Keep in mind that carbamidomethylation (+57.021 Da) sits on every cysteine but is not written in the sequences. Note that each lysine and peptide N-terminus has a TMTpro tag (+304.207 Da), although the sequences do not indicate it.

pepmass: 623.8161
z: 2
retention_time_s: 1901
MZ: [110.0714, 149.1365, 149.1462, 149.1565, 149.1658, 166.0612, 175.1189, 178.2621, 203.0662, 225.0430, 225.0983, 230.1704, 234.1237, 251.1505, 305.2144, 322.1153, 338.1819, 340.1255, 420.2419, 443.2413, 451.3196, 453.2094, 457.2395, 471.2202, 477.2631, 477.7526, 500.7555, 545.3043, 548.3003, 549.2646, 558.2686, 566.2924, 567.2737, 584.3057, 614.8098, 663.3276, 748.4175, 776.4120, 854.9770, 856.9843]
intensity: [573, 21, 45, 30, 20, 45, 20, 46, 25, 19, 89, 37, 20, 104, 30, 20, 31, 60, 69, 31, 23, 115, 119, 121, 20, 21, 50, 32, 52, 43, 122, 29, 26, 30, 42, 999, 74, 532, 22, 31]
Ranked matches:
* DGADIHSDL	confident
Molecular formula: C46[13C]7H84N12[15N]2O20
Calculated mass: 1245.6162 Da
Precursor error: +1.2 ppm
Bond coverage: 8 of 8
Source protein: DnaJ homolog subfamily A member 3, mitochondrial (Dnaja3, Q99M87)
Observed mass: 1245.618 Da
Explained peaks:
  471.2202 y4
  584.3057 y5 +I
  420.2419 b1 +D
  477.2631 b2 +G
  548.3003 b3 +A
  663.3276 b4 +D
  776.4120 b5 +I
  457.2395 b6++ +H
  500.7555 b7++ +S
  558.2686 b8++ +D
  453.2094 y4-H2O
  566.2924 y5-H2O
  549.2646 b8-H2O++
  748.4175 a5
  614.8098 prec-H2O++
  203.0662 internal SD
  225.0983 internal HS
  251.1505 internal IH
  322.1153 internal HSD-H2O
  338.1819 internal IHS
  340.1255 internal HSD
  110.0714 H immonium
  305.2144 whole tag

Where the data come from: The sample comes from Mus musculus. Experimental condition: material: heart. Digestion protease: trypsin. Instrument and fragmentation method: Orbitrap Fusion Lumos, HCD.